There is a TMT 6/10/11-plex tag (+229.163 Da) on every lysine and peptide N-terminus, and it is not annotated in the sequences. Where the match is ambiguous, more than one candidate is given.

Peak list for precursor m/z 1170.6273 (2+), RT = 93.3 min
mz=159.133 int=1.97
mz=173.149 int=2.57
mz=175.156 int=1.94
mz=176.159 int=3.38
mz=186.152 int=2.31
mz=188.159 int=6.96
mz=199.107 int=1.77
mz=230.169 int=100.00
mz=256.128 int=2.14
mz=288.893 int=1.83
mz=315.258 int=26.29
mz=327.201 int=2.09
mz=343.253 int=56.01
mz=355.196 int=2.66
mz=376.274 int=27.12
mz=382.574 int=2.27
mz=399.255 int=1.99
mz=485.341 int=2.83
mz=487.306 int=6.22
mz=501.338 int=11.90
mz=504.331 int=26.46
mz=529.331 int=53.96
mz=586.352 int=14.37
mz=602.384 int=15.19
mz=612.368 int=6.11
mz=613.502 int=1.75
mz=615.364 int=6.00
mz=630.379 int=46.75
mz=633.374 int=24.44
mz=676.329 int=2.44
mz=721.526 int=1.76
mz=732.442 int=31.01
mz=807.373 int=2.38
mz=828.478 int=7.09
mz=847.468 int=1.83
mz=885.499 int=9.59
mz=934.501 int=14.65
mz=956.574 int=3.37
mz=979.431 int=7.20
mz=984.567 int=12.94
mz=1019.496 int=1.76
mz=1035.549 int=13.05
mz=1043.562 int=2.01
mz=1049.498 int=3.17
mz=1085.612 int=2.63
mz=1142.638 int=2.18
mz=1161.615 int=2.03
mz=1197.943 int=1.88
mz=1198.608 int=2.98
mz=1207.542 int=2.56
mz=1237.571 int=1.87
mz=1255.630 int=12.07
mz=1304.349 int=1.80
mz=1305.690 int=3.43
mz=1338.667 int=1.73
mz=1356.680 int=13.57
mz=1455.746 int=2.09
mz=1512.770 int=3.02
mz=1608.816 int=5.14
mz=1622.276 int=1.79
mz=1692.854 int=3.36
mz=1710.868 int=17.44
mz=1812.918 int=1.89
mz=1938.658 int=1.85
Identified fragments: 376.27 y1, 504.33 y2, 633.37 y3, 732.44 y4, 847.47 y5, 934.50 y6, 1035.55 y7, 1198.61 y8, 1255.63 y9, 1356.68 y10, 1455.75 y11, 1512.77 y12, 1710.87 y14, 343.25 b1, 529.33 b2, 630.38 b3, 828.48 b5, 885.50 b6, 984.57 b7, 1085.61 b8, 1142.64 b9, 1305.69 b10, 1608.82 b13, 487.31 y2-NH3, 615.36 y3-H2O, 1338.67 y10-H2O, 1692.85 y14-H2O, 612.37 b3-H2O, 315.26 a1, 501.34 a2, 602.38 a3, 956.57 a7, 1161.62 prec-H2O++, 199.11 internal TP, 256.13 internal PTG, 355.20 internal PTGV, 230.17 whole tag
Candidate sequences:
* LWTPTGVTGYTSDVEQK	99%
Calculated monoisotopic mass: 2339.2415 Da; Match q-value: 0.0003; Neutral mass: 2339.240 Da; Residues whose order the peaks leave open: P4-T5

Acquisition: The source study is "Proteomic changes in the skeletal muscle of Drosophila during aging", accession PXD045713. Sample organism: Drosophila melanogaster. Conditions of this sample: run type: fraction series; strain: w1118; material: thorax (skeletal muscle), male; mixed conditions: age 1 week and 8 weeks; fraction: 4. Protease: trypsin. Recorded with HCD fragmentation (instrument: Orbitrap Fusion).